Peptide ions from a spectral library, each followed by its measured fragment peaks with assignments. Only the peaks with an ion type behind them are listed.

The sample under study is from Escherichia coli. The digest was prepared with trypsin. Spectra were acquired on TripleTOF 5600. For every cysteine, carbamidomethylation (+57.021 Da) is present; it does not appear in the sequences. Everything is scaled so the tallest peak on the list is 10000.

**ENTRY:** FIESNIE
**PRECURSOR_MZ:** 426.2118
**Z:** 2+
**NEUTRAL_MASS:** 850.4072
> 84.044|1377 immonium E-H2O
> 86.096|6270 immonium L/I
> 102.054|1981 immonium E
> 120.080|1703 immonium F
> 130.048|2352 y1-H2O
> 148.060|9897 y1
> 202.080|682 internal SN
> 233.165|6445 a2
> 243.138|501 y2-H2O
> 261.140|1566 y2
> 261.158|4607 b2
> 313.116|2949 internal ESN-H2O
> 315.164|871 internal SNI
> 331.124|1423 internal ESN
> 390.208|3274 b3
> 444.203|1098 y4-H2O
> 462.227|637 y4
> 477.230|773 b4
> 573.272|7876 b5-H2O
> 574.239|780 y5-NH3
> 591.284|10000 b5
> 686.355|909 b6-H2O
> 687.321|1189 b6-NH3
> 704.337|1059 y6
> 704.367|8022 b6
P(correct): 95%